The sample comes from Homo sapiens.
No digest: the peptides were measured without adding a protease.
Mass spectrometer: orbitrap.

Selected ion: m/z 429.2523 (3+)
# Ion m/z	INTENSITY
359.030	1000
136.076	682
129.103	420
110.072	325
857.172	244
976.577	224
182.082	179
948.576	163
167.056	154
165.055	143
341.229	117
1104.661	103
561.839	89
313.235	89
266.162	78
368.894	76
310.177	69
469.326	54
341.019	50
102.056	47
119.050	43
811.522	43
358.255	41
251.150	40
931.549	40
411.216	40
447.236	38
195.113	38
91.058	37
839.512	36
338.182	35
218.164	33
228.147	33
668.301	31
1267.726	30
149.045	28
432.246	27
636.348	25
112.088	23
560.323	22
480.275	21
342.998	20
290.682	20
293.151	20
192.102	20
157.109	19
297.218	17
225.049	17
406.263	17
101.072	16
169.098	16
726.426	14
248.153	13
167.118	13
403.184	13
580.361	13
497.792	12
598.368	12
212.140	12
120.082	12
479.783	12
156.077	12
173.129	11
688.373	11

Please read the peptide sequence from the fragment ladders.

Precursor neutral mass is 1284.735 Da (m/z 429.2523, charge state 3+).

y ions in order from the C-terminus, measured from water plus a proton (19.018):
y1 182.082: +163.064 = Y
y2 310.177: +128.095 = K
y3 447.236: +137.059 = H
y4 560.323: +113.087 = L/I
y5 688.373: +128.050 = Q
Spacing between the final y ion and MH+: 597.37 = residues not identified by this step

We read the b series from the N-terminus, starting from a proton (1.007):
b2 228.147: +227.140 = tentatively A + R, or L/I + N, or Q + V, order unknown
b3 341.229: +113.082 = L/I
b4 469.326: +128.097 = K
b5 598.368: +129.042 = E
b6 726.426: +128.058 = Q
b7 839.512: +113.086 = L/I
b8 976.577: +137.065 = H
b9 1104.661: +128.084 = K
Subtracting water and the last b ion from MH+: 163.07 = Y

Reading, N- to C-terminus: [gap 227.140]LKEQLHKY (unresolved stretches are given as masses). L = Leu or Ile.

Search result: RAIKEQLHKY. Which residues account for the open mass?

227.140: RA, 227.138 by calculation
Its calculated mass is 1284.730 Da, and the precursor gives 1284.735.

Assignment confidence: firm, 99%
Matched peaks: 182.082 = y1 +Y; 310.177 = y2 +K; 447.236 = y3 +H; 560.323 = y4 +L; 688.373 = y5 +Q; 228.147 = b2 +RA; 341.229 = b3 +I; 469.326 = b4 +K; 598.368 = b5 +E; 726.426 = b6 +Q; 839.512 = b7 +L; 976.577 = b8 +H; 1104.661 = b9 +K; 293.151 = y2-NH3; 580.361 = b5-H2O; 290.682 = b5-H2O++; 479.783 = b8-H2O++; 480.275 = b8-NH3++; 313.235 = a3; 811.522 = a7; 948.576 = a8; 101.072 = immonium Q; 102.056 = immonium E; 110.072 = immonium H; 112.088 = immonium R-NH3; 136.076 = immonium Y